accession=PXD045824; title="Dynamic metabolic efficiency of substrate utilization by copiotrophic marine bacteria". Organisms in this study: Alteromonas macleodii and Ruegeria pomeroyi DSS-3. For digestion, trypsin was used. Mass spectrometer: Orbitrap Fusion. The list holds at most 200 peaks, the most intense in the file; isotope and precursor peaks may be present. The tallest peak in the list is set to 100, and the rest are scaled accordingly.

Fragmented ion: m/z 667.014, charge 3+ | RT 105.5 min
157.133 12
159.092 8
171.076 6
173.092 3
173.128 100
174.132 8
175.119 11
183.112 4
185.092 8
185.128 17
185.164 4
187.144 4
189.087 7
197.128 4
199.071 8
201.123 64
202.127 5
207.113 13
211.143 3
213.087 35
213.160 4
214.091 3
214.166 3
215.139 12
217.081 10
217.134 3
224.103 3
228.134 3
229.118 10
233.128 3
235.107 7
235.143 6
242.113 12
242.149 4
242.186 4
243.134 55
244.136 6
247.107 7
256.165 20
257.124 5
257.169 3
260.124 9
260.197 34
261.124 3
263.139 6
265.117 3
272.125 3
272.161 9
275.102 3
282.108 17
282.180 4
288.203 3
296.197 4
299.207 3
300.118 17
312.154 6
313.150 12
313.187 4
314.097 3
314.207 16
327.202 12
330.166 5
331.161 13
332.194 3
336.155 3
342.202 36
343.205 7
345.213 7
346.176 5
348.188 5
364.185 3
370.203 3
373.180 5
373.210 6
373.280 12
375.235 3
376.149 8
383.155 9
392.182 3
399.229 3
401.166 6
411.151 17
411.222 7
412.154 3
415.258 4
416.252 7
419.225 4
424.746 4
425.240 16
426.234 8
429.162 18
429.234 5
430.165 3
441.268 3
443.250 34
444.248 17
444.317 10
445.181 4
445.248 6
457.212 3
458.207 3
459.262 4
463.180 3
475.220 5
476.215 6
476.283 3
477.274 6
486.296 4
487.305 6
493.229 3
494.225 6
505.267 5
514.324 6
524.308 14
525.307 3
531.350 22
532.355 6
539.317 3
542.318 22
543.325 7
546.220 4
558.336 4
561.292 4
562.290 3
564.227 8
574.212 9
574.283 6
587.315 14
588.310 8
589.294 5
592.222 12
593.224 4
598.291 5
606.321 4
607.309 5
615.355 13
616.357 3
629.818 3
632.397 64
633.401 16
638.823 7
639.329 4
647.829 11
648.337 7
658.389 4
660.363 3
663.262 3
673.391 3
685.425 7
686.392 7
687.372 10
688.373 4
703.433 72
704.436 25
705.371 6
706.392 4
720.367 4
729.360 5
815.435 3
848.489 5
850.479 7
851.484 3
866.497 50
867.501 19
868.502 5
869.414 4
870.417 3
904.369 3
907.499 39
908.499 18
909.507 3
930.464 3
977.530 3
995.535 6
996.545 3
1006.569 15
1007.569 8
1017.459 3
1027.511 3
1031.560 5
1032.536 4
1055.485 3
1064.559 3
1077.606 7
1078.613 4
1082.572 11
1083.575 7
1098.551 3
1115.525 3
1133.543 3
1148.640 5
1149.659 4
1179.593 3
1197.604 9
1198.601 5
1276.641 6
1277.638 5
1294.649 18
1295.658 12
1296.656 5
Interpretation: TVIEVYPDSEYATSAILK
Estimated confidence: confident, 99%
Modified residues: none | Theoretical neutral mass: 1998.0197 Da | Share of listed intensity explained: 68% | Protein match: Outer membrane protein assembly factor BamD (bamD, Q5LU52) | Protein positions: 150-167 | Order not fixed by the main ion series: T1-V2, L17-K18
Interpreted peaks: y2 at 260.197, y3 at 373.280, y3^2 at 187.144, y4 at 444.317, y5 at 531.350, y6 at 632.397, y7 at 703.433, y8 at 866.497, y9 at 995.535, y10 at 1082.572, y11 at 1197.604, y12 at 1294.649, y12^2 at 647.829, y13^2 at 729.360, b2 at 201.123, b3 at 314.207, b4 at 443.250, b5 at 542.318, b10 at 1133.543, y2-H2O at 242.186, y5-NH3 at 514.324, y7-H2O at 685.425, y8-H2O at 848.489, y8-H2O^2 at 424.746, y9-H2O at 977.530, y10-H2O at 1064.559, y11-H2O at 1179.593, y12-H2O at 1276.641, y12-H2O^2 at 638.823, b2-H2O at 183.112, b3-H2O at 296.197, b4-H2O at 425.240, b5-H2O at 524.308, b6-H2O at 687.372, b10-H2O at 1115.525, a2 at 173.128, a4 at 415.258, int AI-CO at 157.133, int TS-H2O at 171.076, int AT at 173.092, int PD-CO at 185.092, int AI at 185.128, int VI-CO at 185.164, int TS at 189.087, int SE-H2O at 199.071, int YA-CO at 207.113, int PD at 213.087, int VI at 213.160, int IE-CO at 215.139, int SE at 217.081, int EV at 229.118, int YP-CO at 233.128, int YA at 235.107, int VY-CO at 235.143, int ATS-H2O at 242.113, int IE at 243.134, int ATS at 260.124, int YP at 261.124, int VY at 263.139, int SAI at 272.161, int PDS-H2O at 282.108, int PDS at 300.118, int ATSA at 331.161, int YAT at 336.155, int VIE at 342.202, int TSAI at 373.210, int YPD at 376.149, int EVY at 392.182, int PDSE at 429.162, int VIEV at 441.268, int YPDS at 463.180, int VYPD at 475.220, int IEVY at 505.267, int PDSEY at 592.222, int PDSEYA at 663.262, a2 isotope at 174.132, b2 isotope at 202.127, int PD isotope at 214.091, int IE isotope at 244.136, int VIE isotope at 343.205, int PDSE isotope at 430.165, b5-H2O isotope at 525.307, y5 isotope at 532.355, b5 isotope at 543.325, int PDSEY isotope at 593.224, y6 isotope at 633.401, y12-H2O^2 isotope at 639.329, b6-H2O isotope at 688.373, y7 isotope at 704.436, y8 isotope at 867.501, y8 2nd isotope at 868.502, y9 isotope at 996.545, y10 isotope at 1083.575, y11 isotope at 1198.601, y12-H2O isotope at 1277.638, y12 isotope at 1295.658, y12 2nd isotope at 1296.656